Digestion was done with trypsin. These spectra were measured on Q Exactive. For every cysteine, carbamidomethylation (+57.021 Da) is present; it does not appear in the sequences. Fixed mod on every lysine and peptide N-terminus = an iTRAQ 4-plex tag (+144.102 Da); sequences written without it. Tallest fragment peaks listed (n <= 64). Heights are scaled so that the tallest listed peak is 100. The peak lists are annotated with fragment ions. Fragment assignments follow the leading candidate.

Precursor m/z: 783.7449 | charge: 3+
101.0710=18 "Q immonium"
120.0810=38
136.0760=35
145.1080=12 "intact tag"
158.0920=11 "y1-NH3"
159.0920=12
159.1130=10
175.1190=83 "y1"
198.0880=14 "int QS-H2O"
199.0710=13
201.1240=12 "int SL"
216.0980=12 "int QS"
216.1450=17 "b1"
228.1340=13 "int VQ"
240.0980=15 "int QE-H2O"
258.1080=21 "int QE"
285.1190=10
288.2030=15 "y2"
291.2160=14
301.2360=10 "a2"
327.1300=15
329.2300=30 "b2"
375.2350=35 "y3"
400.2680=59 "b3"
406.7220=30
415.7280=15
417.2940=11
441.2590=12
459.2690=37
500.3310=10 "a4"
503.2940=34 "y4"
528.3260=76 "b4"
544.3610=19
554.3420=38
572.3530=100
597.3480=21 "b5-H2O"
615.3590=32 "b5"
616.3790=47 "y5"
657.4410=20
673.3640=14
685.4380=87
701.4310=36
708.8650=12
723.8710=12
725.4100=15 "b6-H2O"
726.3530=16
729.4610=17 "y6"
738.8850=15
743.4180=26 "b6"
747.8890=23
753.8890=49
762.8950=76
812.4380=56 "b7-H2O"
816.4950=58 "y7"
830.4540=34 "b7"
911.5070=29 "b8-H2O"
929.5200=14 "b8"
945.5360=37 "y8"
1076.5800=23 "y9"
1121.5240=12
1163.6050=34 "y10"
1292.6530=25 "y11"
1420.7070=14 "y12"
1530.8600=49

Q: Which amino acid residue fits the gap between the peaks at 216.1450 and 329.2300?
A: Peak-to-peak difference 113.0850; matches leucine or isoleucine (L/I), residue mass 113.0841.

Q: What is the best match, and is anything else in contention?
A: AIAQSQSVQESMESLLQSIR, high, 99%

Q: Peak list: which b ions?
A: b1, b2, b3, b4, b5, b6, b7 and b8.

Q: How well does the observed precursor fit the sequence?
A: Taking 783.7449 as the calculated m/z, the error equals 0.0 ppm.

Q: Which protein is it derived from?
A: Microtubule-actin cross-linking factor 1, isoforms 1/2/3/4 (Macf1, Q9QXZ0), residues 4072 to 4091.

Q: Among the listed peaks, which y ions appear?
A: y1, y2, y3, y4, y5, y6, y7, y8, y9, y10, y11 and y12.